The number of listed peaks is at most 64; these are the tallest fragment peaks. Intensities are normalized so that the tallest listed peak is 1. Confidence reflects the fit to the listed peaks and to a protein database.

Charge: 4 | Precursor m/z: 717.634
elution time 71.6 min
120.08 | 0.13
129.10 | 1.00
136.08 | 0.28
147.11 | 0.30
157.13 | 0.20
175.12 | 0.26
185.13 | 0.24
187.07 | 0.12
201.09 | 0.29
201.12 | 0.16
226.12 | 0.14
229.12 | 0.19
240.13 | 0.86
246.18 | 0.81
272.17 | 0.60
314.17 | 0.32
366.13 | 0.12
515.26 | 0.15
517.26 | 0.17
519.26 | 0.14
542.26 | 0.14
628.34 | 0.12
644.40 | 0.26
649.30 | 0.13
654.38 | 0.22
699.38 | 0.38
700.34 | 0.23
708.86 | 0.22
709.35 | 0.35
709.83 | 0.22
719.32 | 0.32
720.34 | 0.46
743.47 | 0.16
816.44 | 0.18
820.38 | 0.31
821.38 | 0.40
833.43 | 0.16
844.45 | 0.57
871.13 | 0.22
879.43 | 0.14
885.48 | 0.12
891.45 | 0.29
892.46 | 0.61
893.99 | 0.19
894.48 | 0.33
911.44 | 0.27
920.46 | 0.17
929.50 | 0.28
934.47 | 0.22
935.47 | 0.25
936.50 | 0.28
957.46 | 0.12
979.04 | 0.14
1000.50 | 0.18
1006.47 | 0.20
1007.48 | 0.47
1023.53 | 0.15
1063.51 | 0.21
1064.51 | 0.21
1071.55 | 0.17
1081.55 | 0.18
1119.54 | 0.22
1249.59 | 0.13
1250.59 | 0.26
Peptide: EKPQEGEIVAVGSGARDESGKVVALDVK
Assignment confidence: highly likely
Not ruled out: n/a
Formula: C122H207N35O44
Bonds covered: 8 of 27
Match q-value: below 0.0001
Species: Rhizobium leguminosarum
Residues whose order the peaks leave open: E1-I8, G12-K21, V23-D26
Peak labels: y1-H2O 129.10, y1 147.11, b2-H2O 240.13, y2 246.18, y6 644.40, y7 743.47, y17(2+) 844.45, y18-NH3(2+) 885.48, y18(2+) 893.99, b8 911.44, y19(2+) 929.50, y20(2+) 979.04, b10-NH3 1064.51, b10 1081.55

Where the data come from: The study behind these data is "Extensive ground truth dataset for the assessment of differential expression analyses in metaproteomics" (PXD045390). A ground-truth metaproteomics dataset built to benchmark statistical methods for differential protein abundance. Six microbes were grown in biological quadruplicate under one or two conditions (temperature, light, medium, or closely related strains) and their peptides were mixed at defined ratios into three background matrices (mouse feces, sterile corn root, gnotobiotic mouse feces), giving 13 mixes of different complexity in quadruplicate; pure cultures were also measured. Cleavage enzyme: trypsin. Fragment spectra were generated by HCD and measured on Orbitrap Exploris 480.